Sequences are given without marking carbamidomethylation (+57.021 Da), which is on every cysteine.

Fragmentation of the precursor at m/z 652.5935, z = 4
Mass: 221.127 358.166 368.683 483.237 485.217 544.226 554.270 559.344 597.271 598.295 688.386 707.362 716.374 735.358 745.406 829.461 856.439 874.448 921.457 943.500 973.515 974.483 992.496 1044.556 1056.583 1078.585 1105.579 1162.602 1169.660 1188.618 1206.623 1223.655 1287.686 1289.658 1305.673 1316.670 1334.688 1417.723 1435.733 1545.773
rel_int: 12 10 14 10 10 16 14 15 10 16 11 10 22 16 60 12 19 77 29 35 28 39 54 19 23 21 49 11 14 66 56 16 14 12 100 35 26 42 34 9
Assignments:
559.344	y(5)
688.386	y(6)
745.406	y(7)
874.448	y(8)
973.515	y(9)
1044.556	y(10)
485.217	b(4)
598.295	b(5)
735.358	b(6)
921.457	b(8)
992.496	b(9)
1105.579	b(10)
1206.623	b(11)
1334.688	b(12)
1435.733	b(13)
856.439	y(8)-H2O
974.483	b(9)-H2O
1188.618	b(11)-H2O
1316.670	b(12)-H2O
1417.723	b(13)-H2O
1545.773	b(14)-H2O
707.362	a(6)
Possible sequences:
1. HVM[+15.9949]TLHVSALTQTQAVEGEIDLAK: confident, 99%
PTMs: oxidation on M3 | Protein: DNA replication licensing factor MCM5 (Mcm5, P49718) | Position in protein: 535-558 | Organism: Mus musculus | Residues whose order the peaks leave open: H1-T4, V7-S8, I20-K24

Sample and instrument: The biological material was derived from Mus musculus. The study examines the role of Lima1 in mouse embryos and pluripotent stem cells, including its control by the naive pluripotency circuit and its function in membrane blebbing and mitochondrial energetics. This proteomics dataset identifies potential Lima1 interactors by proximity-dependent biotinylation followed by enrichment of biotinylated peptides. Proximity-biotinylated lysates (1 mg) digested with LysC/trypsin; biotinylated peptides enriched with anti-biotin antibody beads; C18 Stage tips; nanoElute C18 90 min gradient; timsTOF Pro positive mode PASEF. Conditions of this sample: treatment: proximity-dependent biotinylation of Lima1 interactors; extract: anti-biotin antibody enrichment of biotinylated peptides. Peptides were generated by digestion with trypsin. MS used: timsTOF Pro. Peaks come from MaxQuant's processed lists, in which most multiply charged fragments are given as 1+.